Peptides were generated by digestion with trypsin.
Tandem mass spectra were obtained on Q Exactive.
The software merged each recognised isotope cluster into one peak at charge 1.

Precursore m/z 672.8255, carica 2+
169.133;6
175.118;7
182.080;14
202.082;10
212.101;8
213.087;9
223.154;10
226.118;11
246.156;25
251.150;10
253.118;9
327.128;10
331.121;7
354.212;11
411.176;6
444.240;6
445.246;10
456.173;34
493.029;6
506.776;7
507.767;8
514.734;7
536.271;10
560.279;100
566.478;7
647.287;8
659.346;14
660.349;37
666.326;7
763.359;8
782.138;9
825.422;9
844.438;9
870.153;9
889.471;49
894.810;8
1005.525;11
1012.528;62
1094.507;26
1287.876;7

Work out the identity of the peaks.
mz,ion
182.080,y1 +Y
253.118,y2 +A
536.271,y5 +PVS
889.471,y8 +PQK
445.246,y8++
213.087,b2 +DP
327.128,b3 +N
456.173,b4 +E
354.212,PQK internal

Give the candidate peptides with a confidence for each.
1. DPNEPQKPVSAY 0.99

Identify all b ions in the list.
b2, b3 and b4.

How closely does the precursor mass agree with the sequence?
m/z (calc) = 672.8251; error = +0.5 ppm.

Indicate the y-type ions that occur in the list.
y1, y2, y5 and y8.